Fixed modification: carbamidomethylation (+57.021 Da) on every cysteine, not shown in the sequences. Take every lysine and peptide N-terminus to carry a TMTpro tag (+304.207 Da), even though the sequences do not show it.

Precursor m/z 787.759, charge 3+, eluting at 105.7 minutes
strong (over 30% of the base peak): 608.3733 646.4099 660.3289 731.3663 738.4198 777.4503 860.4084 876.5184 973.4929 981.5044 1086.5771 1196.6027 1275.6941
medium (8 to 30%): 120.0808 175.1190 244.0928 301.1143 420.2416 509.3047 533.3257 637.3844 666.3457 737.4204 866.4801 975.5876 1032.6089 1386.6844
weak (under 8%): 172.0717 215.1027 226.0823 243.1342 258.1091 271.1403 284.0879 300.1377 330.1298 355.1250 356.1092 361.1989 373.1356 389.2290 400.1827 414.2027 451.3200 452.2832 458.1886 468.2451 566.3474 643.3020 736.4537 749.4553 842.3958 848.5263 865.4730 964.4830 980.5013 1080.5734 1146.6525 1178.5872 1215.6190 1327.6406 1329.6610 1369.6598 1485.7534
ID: DILMVVGNEIIEAPMAWR, 99%
PTMs: only the fixed ones | Molecular formula: C100[13C]7H174N24[15N]2O29S2 | Calculated mass: 2360.2557 Da | Bonds covered: 15 of 17 | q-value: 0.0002 | Order taken from the database: P14-A16
Peak labels:
| m/z | ion |
|---|---|
| 777.4503 | b4 |
| 876.5184 | b5 |
| 973.4929 | y8 |
| 646.4099 | b3 |
| 860.4084 | y7 |
| 731.3663 | y6 |
| 1275.6941 | b9 |
| 660.3289 | y5 |
| 1086.5771 | y9 |
| 975.5876 | b6 |
| 1386.6844 | y12 |
| 533.3257 | b2 |
| 244.0928 | int(NE) |
| 1032.6089 | b7 |
| 301.1143 | int(GNE) |
| 420.2416 | b1 |
| 175.1190 | y1 |
| 1215.6190 | y10 |
| 643.3020 | y5-NH3 |
| 1329.6610 | y11 |
| 848.5263 | a5 |
| 400.1827 | int(VGNE) |
| 842.3958 | y7-H2O |
| 172.0717 | int(GN) |
| 271.1403 | int(VGN) |
| 300.1377 | int(APM) |
| 749.4553 | a4 |
| 1485.7534 | y13 |
| 1146.6525 | b8 |
| 226.0823 | int(NE-H2O) |
| 1369.6598 | y12-NH3 |
| 243.1342 | int(EI) |
| 361.1989 | y2 |

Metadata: Organism: Rattus norvegicus. Sample conditions: material: hippocampus; time: aged (70 weeks old at start); tmt mix: ethanol gavage and water gavage rats; fraction: 7. The peptides come from proteins digested with trypsin. Instrument | Q Exactive HF.